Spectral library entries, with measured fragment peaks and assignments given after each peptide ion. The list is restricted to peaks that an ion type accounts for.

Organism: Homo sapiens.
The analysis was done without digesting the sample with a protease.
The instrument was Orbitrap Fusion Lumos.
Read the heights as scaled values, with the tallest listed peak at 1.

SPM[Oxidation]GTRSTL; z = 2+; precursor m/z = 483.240
picco 132.1017: 0.018 y1
picco 157.0970: 0.145 a2
picco 185.0915: 0.058 b2
picco 245.0937: 0.023 internal-PM[Oxidation]
picco 268.1292: 0.030 b3-CH4SO
picco 391.1956: 0.041 y7++
picco 430.7167: 0.030 y8-H2O++
picco 476.2841: 0.031 y4
picco 577.3293: 0.028 y5
picco 634.3524: 0.441 y6
picco 717.3867: 0.294 y7-CH4SO
picco 781.3859: 0.351 y7
picco 814.4384: 0.311 y8-CH4SO
picco 878.4376: 1.000 y8
picco 965.4714: 0.509 parent
Est. probability: 99%